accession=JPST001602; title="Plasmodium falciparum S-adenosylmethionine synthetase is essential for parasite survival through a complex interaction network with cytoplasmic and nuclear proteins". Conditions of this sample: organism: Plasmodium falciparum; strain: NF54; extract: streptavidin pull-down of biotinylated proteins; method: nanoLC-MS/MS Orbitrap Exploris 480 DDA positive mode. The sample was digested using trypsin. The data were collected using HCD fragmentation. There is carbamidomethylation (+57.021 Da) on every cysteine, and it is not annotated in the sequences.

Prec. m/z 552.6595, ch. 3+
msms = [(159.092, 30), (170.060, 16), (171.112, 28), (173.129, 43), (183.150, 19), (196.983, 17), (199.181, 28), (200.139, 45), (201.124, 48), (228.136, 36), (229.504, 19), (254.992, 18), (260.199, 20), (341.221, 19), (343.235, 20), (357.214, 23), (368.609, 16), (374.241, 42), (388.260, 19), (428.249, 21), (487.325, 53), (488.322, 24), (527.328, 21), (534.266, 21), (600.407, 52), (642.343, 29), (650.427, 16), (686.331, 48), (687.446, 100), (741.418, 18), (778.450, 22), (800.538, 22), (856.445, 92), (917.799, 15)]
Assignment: GLLKDDVDLSLLNIK
Conf.: confident, 99%
Modifications: none | Chemical formula: C74H130N18O24 | Calculated monoisotopic mass: 1654.9505 Da | Precursor error: +3.7 ppm | Intensity explained: 67% | Cleavages seen: 10 of 14 | Observed mass: 1654.957 Da
Annotation:
260.199 → y2
374.241 → y3
487.325 → y4
600.407 → y5
687.446 → y6
800.538 → y7
171.112 → b2
527.328 → b5
642.343 → b6
741.418 → b7
856.445 → b8
357.214 → y3-NH3
173.129 → LS-CO internal
200.139 → LN-CO internal
201.124 → LS internal
228.136 → LN internal
341.221 → LLN internal
428.249 → SLLN internal